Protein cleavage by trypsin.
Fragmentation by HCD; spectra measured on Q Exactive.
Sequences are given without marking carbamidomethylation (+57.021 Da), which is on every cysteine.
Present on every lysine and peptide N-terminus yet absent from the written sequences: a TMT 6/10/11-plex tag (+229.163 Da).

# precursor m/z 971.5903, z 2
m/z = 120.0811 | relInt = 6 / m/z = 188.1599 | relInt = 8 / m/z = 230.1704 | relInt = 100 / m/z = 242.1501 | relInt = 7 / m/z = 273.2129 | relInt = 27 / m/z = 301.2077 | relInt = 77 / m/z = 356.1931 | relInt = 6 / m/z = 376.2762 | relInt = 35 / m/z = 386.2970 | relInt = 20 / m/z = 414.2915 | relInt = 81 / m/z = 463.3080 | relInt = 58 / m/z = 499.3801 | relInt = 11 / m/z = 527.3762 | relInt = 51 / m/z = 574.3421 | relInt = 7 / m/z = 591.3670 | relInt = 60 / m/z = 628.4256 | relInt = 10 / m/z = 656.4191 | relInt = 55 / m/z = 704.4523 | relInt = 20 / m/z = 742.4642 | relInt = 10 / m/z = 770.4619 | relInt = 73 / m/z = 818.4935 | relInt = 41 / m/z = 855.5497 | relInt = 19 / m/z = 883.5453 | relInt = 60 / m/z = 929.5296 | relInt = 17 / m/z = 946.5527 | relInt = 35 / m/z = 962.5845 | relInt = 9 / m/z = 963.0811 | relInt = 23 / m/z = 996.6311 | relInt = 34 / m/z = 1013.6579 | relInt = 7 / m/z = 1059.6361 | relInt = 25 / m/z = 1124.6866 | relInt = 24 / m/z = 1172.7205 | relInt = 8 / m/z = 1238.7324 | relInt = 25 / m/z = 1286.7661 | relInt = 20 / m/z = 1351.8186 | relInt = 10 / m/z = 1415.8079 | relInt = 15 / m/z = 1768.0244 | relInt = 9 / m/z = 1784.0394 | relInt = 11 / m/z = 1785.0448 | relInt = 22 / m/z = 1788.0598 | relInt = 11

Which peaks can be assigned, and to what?
y1 = 376.2762 | y2 = 463.3080 | y3 = 591.3670 | y4 = 704.4523 | y5 = 818.4935 | y6 = 946.5527 | y7 = 1059.6361 | y8 = 1172.7205 | y9 = 1286.7661 | y10 = 1415.8079 | b1 = 301.2077 | b2 = 414.2915 | b3 = 527.3762 | b4 = 656.4191 | b5 = 770.4619 | b6 = 883.5453 | b7 = 996.6311 | b8 = 1124.6866 | b9 = 1238.7324 | b10 = 1351.8186 | y3-NH3 = 574.3421 | y6-NH3 = 929.5296 | a1 = 273.2129 | a2 = 386.2970 | a3 = 499.3801 | a4 = 628.4256 | a5 = 742.4642 | a6 = 855.5497 | parent-H2O 2+ = 962.5845 | parent-NH3 2+ = 963.0811 | int LQ = 242.1501 | int LQN = 356.1931 | whole tag = 230.1704

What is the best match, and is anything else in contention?
ALLENLLQNIQSK
Conf.: 99%